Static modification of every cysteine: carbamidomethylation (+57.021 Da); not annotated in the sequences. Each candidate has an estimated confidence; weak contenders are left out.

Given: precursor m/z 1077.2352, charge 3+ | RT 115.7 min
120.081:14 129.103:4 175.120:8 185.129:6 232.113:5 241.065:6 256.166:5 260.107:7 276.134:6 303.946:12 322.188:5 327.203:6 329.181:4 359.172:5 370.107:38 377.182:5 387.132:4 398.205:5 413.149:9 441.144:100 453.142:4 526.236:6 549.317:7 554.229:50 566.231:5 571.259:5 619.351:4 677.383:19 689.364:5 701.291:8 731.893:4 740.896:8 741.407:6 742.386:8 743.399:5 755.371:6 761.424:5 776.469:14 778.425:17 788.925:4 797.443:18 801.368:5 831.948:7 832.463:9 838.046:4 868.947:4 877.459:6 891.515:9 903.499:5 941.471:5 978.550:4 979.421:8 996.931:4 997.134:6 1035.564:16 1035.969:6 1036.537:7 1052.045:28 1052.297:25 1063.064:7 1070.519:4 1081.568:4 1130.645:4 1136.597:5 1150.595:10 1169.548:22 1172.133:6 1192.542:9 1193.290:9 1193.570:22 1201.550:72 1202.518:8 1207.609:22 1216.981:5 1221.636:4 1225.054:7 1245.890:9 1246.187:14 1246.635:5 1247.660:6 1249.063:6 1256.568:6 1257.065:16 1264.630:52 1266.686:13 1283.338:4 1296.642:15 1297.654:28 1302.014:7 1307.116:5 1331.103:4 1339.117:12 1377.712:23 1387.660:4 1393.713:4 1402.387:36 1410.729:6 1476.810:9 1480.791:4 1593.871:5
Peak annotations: 175.120 y1 +R | 322.188 y2 +F | 549.317 y4 +NI | 677.383 y6 +GA | 778.425 y7 +T | 891.515 y8 +L | 978.550 y9 +S | 1035.564 y10 +G | 1150.595 y11 +D | 1207.609 y12 +G | 1264.630 y13 +G | 1377.712 y14 +I | 689.364 y14++ | 1136.597 y22++ | 185.129 b2 +LA | 256.166 b3 +A | 327.203 b4 +A | 1480.791 b14 | 740.896 b14++ | 1593.871 b15 +L | 797.443 b15++ | 877.459 b16++ +C | 1246.635 y13-H2O | 731.893 b14-H2O++ | 788.925 b15-NH3++ | 868.947 b16-NH3++ | 329.181 internal-ITN | 377.182 internal-AAAY | 120.081 Imm-F
Match: LAAAYNLLQHGITNLCVIGGDGSLTGANIFR [firm]
Modifications: only the fixed ones
Elemental formula: C142H229N41O43S
Monoisotopic mass: 3228.6714 Da
Backbone bonds with an ion: 19 of 30
Protein: ATP-dependent 6-phosphofructokinase, liver type (Pfkl, P12382)
Protein positions: 99-129
Species: Mus musculus
Observed mass: 3228.684 Da
Order taken from the database: L1-A2, Y5-Q9, H10-N14, G26-A27, N28-I29

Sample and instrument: The specimen is from Mus musculus. The sample: genotype: wild type; health: healthy. The digest was prepared with trypsin. The spectra come from Q Exactive HF-X, and fragmentation was by HCD.